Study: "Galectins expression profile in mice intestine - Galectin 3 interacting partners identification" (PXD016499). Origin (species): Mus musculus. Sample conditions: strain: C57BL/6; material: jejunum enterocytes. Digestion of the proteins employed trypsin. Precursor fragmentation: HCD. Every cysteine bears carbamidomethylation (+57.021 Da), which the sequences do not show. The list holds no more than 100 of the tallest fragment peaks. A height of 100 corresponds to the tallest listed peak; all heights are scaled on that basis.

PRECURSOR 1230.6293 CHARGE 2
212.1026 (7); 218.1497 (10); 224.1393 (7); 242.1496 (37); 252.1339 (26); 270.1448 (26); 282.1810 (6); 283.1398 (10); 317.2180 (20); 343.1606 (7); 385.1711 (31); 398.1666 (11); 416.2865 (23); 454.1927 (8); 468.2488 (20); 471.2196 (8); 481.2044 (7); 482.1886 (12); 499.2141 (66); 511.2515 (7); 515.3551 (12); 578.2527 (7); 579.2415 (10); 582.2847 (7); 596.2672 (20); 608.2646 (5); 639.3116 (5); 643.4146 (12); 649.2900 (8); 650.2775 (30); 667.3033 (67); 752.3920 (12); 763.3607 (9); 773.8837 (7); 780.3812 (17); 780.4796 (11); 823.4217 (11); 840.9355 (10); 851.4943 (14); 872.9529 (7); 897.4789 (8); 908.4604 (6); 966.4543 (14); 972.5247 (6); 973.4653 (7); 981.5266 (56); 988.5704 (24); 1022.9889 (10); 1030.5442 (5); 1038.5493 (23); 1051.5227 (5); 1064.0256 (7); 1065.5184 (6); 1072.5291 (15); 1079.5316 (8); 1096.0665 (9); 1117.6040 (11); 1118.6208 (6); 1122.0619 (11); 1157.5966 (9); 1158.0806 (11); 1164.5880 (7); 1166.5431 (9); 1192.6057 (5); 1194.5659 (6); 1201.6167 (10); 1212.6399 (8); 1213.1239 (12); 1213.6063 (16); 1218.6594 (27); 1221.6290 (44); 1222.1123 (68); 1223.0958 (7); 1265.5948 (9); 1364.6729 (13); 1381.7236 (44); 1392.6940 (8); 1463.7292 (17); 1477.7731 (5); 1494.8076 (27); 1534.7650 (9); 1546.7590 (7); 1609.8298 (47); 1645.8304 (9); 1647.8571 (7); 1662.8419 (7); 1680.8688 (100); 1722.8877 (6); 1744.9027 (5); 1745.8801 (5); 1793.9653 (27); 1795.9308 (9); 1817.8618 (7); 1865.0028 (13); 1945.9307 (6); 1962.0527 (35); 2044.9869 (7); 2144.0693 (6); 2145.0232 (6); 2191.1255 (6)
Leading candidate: [Acetyl]-NIDNPAIADIYTEHAHQVVVAK
ID confidence: more likely than not
Competing matches: n/a
Neutral mass: 2459.244 Da
Fragment matches: internal NP 212.1026, y2 218.1497, a2 242.1496, b2-H2O 252.1339, b2 270.1448, internal PAI 282.1810, internal NPA 283.1398, y3 317.2180, internal IDN 343.1606, b3 385.1711, internal DNPA 398.1666, y4 416.2865, internal PAIAD 468.2488, a4 471.2196, b4-H2O 481.2044, b4-NH3 482.1886, b4 499.2141, y5 515.3551, b5-H2O 578.2527, b5-NH3 579.2415, b5 596.2672, a6 639.3116, y6 643.4146, b6-H2O 649.2900, b6-NH3 650.2775, b6 667.3033, a7 752.3920, b7-NH3 763.3607, b7 780.3812, y7 780.4796, y15^2 840.9355, y16^2 897.4789, b9 966.4543, y18-H2O^2 972.5247, b17^2 973.4653, y18^2 981.5266, y9 988.5704, b18^2 1022.9889, y19^2 1038.5493, b19-NH3^2 1064.0256, b19^2 1072.5291, b10 1079.5316, y20^2 1096.0665, y10 1117.6040, b20^2 1122.0619, b21^2 1157.5966, y11-NH3 1201.6167, y11 1218.6594, parent-H2O^2 1221.6290, parent-NH3^2 1222.1123, y12-NH3 1364.6729, y12 1381.7236, y13-NH3 1477.7731, y13 1494.8076, y14 1609.8298, y15-H2O 1662.8419, y15 1680.8688, y16 1793.9653, b16 1817.8618, y17 1865.0028, b17 1945.9307, y18 1962.0527, b18 2044.9869, b19 2144.0693, y20 2191.1255